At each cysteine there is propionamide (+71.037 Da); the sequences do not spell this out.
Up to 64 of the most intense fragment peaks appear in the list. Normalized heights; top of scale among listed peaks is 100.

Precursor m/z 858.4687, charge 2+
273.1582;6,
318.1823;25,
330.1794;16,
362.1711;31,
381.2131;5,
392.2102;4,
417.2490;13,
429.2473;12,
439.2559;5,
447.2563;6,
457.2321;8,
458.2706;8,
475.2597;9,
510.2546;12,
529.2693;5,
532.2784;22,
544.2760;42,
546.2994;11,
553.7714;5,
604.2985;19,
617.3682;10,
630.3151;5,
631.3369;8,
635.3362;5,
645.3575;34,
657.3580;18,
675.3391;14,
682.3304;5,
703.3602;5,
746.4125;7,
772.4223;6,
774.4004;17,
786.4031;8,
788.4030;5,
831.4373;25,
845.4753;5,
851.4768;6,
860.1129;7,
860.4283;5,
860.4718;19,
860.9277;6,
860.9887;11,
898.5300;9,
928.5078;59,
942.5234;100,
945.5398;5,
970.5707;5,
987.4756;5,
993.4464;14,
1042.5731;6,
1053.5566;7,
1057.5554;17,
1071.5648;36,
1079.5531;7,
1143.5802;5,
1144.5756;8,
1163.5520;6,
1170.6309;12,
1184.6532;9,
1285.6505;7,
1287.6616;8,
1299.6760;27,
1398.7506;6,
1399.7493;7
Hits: {"AVFVDLEPTVIDEIR": 0.99}
Calculated mass: 1714.9142 Da; Precursor mass error: +5.1 ppm; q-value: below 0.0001; Source protein: Tubulin alpha-4A chain (TUBA4A, P68366); Species: Homo sapiens
Assigned peaks:
273.1582;6 <unassigned>,
318.1823;25 <b3>,
330.1794;16 <unassigned>,
362.1711;31 <int. FVD>,
381.2131;5 <unassigned>,
392.2102;4 <unassigned>,
417.2490;13 <b4>,
429.2473;12 <unassigned>,
439.2559;5 <unassigned>,
447.2563;6 <unassigned>,
457.2321;8 <unassigned>,
458.2706;8 <unassigned>,
475.2597;9 <unassigned>,
510.2546;12 <unassigned>,
529.2693;5 <unassigned>,
532.2784;22 <b5>,
544.2760;42 <unassigned>,
546.2994;11 <unassigned>,
553.7714;5 <unassigned>,
604.2985;19 <unassigned>,
617.3682;10 <a6>,
630.3151;5 <unassigned>,
631.3369;8 <unassigned>,
635.3362;5 <unassigned>,
645.3575;34 <b6>,
657.3580;18 <unassigned>,
675.3391;14 <unassigned>,
682.3304;5 <unassigned>,
703.3602;5 <unassigned>,
746.4125;7 <unassigned>,
772.4223;6 <unassigned>,
774.4004;17 <b7>,
786.4031;8 <unassigned>,
788.4030;5 <unassigned>,
831.4373;25 <unassigned>,
845.4753;5 <y7>,
851.4768;6 <unassigned>,
860.1129;7 <unassigned>,
860.4283;5 <unassigned>,
860.4718;19 <unassigned>,
860.9277;6 <unassigned>,
860.9887;11 <unassigned>,
898.5300;9 <unassigned>,
928.5078;59 <unassigned>,
942.5234;100 <y8>,
945.5398;5 <unassigned>,
970.5707;5 <unassigned>,
987.4756;5 <unassigned>,
993.4464;14 <unassigned>,
1042.5731;6 <unassigned>,
1053.5566;7 <b10-H2O>,
1057.5554;17 <unassigned>,
1071.5648;36 <b10>,
1079.5531;7 <unassigned>,
1143.5802;5 <unassigned>,
1144.5756;8 <unassigned>,
1163.5520;6 <unassigned>,
1170.6309;12 <unassigned>,
1184.6532;9 <b11>,
1285.6505;7 <unassigned>,
1287.6616;8 <unassigned>,
1299.6760;27 <b12>,
1398.7506;6 <y12>,
1399.7493;7 <y12 isotope>

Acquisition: Sampled organism(s): Homo sapiens. Conditions of this sample: material: cerebral cortex; clinical group: chronic traumatic encephalopathy; extract: sarkosyl-insoluble fraction. Digestion of the proteins employed trypsin. The spectra were recorded on timsTOF Pro.